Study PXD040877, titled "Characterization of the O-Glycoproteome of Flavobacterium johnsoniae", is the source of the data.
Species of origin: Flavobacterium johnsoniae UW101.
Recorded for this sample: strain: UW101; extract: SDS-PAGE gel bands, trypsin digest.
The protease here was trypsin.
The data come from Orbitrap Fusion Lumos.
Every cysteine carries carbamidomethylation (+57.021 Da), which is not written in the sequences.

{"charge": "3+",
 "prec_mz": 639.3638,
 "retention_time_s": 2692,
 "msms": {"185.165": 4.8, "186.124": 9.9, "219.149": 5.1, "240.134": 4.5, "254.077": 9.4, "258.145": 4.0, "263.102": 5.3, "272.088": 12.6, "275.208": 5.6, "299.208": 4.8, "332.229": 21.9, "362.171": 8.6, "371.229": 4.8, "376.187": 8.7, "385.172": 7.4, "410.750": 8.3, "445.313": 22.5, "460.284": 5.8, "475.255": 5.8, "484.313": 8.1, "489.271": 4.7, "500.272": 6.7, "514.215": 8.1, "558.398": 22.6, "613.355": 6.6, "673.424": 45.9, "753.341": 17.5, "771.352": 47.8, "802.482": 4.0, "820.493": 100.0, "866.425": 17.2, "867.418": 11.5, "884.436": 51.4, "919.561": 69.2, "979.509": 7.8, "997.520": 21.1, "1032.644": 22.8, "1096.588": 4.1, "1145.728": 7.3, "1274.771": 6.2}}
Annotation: 820.49 -> y(7), 919.56 -> y(8), 884.44 -> b(7), 771.35 -> b(6), 673.42 -> y(6), 1032.64 -> y(9), 558.40 -> y(5), 445.31 -> y(4), 332.23 -> y(3), 997.52 -> b(8), 753.34 -> b(6)-H2O, 866.43 -> b(7)-H2O, 272.09 -> b(2), 186.12 -> int(GK), 254.08 -> b(2)-H2O, 376.19 -> int(FDI), 362.17 -> int(VFD), 410.75 -> y(7)++, 484.31 -> int(KEII), 514.22 -> b(4), 979.51 -> b(8)-H2O, 385.17 -> b(3), 1145.73 -> y(10), 500.27 -> int(LEKE), 1274.77 -> y(11), 475.26 -> int(IVFD), 460.28 -> y(8)++, 275.21 -> y(2), 263.10 -> int(FD), 299.21 -> int(LGK), 371.23 -> int(LEK), 489.27 -> int(FDIL), 240.13 -> int(EK-H2O), 1096.59 -> b(9), 802.48 -> y(7)-H2O, 258.15 -> int(EK)
Hits:
  [+42.0106]-NDLEKEIIVFDILGKK: 0.90
Elemental formula: C88H146N20O27; Monoisotopic mass: 1915.0666 Da; Precursor error: +1.5 ppm; Matched intensity: 96%; Bond coverage: 13 of 15; Order not fixed by the main ion series: N1-D2